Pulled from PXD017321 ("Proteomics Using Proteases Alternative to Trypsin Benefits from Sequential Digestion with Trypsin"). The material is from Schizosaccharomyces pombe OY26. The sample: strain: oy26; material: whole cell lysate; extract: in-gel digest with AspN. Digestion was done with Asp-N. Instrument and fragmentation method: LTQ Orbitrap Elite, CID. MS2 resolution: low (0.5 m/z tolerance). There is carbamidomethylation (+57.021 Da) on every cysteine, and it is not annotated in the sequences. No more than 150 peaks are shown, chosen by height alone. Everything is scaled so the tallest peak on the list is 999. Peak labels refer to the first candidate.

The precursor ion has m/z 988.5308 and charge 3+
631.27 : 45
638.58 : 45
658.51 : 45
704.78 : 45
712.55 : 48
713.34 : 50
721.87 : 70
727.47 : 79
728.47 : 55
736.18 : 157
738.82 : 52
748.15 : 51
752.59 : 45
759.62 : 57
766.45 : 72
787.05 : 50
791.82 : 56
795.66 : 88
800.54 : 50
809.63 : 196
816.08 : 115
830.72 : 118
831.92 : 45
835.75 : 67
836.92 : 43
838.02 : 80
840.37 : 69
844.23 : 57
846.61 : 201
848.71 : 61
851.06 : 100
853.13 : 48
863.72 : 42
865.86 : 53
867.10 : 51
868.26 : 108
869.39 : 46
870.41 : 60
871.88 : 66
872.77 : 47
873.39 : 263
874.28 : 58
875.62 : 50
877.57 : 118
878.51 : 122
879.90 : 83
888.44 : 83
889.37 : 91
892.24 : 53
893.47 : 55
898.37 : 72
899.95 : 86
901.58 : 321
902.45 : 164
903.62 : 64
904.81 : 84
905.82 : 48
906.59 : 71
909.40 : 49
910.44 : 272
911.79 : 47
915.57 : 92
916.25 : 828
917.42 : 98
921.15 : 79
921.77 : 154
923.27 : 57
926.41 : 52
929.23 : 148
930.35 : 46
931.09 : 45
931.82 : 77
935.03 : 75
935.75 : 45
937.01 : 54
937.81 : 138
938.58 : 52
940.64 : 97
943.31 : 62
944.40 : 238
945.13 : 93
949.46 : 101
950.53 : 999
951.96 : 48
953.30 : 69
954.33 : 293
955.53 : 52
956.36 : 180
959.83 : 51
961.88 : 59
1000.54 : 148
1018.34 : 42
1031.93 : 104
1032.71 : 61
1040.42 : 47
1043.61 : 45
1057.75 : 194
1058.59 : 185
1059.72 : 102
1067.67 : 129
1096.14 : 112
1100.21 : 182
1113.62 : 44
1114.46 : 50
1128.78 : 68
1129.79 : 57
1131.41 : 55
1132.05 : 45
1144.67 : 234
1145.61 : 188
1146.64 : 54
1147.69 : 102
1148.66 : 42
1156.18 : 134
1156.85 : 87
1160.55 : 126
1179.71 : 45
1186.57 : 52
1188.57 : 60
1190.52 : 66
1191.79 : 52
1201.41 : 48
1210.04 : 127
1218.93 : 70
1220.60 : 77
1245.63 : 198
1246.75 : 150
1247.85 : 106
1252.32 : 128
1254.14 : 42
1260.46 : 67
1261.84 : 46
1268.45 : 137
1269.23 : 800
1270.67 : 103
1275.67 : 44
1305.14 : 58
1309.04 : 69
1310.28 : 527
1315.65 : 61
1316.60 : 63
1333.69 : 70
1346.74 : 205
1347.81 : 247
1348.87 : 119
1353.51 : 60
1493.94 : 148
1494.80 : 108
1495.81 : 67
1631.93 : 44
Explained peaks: 950.53 [y(26) 3+] | 916.25 [b(25) 3+] | 901.58 [y(8)] | 954.33 [b(17) 2+] | 910.44 [b(16) 2+] | 873.39 [b(24) 3+] | 1144.67 [y(11)] | 1346.74 [y(13)] | 1245.63 [y(12)] | 809.63 [b(14) 2+] | 1057.75 [y(10)] | 1145.61 [y(11) iso1] | 902.45 [y(8) iso1] | 736.18 [b(13) 2+] | 1246.75 [y(12) iso1] | 1493.94 [y(14)] | 1000.54 [y(9)] | 1156.18 [y(20) 2+] | 1067.67 [b(20) 2+] | 1210.04 [b(22) 2+] | 830.72 [b(23) 3+ or y(7)] | 816.08 [y(15) 2+] | 1494.80 [y(14) iso1] | 1031.93 [b(19) 2+] | 851.06 [b(15)-H2O 2+] | 889.37 [y(16) 2+] | 766.45 [b(8)] | 1333.69 [b(12)] | 1186.57 [b(11)]
Rank 1: DSGPAPKLYEKFHFTTSGVAQRAKKTV
Confidence in the match: confident
Mods: none
Matched intensity: 38%
Bond coverage: 16 of 26
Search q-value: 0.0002
Species: Schizosaccharomyces pombe
Neutral mass: 2962.571 Da
Residues whose order the peaks leave open: S2-K7, Y9-K11, Q21-R22, A23-K24, T26-V27